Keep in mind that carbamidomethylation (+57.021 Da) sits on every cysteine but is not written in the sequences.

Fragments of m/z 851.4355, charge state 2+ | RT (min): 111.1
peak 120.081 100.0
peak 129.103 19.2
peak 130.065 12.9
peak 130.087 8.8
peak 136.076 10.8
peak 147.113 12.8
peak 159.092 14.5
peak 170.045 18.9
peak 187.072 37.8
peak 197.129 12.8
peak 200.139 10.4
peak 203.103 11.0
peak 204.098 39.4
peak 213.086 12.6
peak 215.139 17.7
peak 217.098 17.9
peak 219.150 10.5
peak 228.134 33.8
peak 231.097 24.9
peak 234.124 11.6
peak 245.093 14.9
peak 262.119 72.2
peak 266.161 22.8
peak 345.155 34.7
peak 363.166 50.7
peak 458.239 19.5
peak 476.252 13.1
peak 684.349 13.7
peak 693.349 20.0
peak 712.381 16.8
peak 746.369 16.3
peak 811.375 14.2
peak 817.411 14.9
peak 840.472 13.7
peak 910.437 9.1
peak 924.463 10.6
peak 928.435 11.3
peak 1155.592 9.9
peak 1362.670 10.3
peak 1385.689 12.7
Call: FNTLVHKWETEINA
Reliability: 99%
Modifications: none; Precursor error: +2.5 ppm; Backbone bonds with an ion: 8 of 13; Protein match: Putative phospholipase B-like 2 (F09B12.3, O62146); Residues: 569-582; Species: Caenorhabditis elegans; Observed mass: 1700.856 Da; Residues the ladder does not order: F1-N2, V5-H6, W8-E9, T10-E11, N13-A14
Ion assignments: immonium F at 120.081; immonium W at 159.092; y2-NH3 at 187.072; internal TL-H2O at 197.129; internal IN-CO at 200.139; internal ET-CO at 203.103; y2 at 204.098; internal ET-H2O at 213.086; internal TL at 215.139; internal IN at 228.134; internal ET at 231.097; a2 at 234.124; b2-NH3 at 245.093; b2 at 262.119; internal HK at 266.161; b3-H2O at 345.155; b3 at 363.166; b4-H2O at 458.239; b4 at 476.252; b11-H2O 2+ at 684.349; b11 2+ at 693.349; b6 at 712.381; b7 at 840.472; b9 at 1155.592; b11 at 1385.689

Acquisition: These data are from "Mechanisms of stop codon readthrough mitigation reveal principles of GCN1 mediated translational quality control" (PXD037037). Species in the dataset: Caenorhabditis elegans and Homo sapiens. The digest was prepared with trypsin. Precursors were fragmented using HCD; instrument: Q Exactive HF.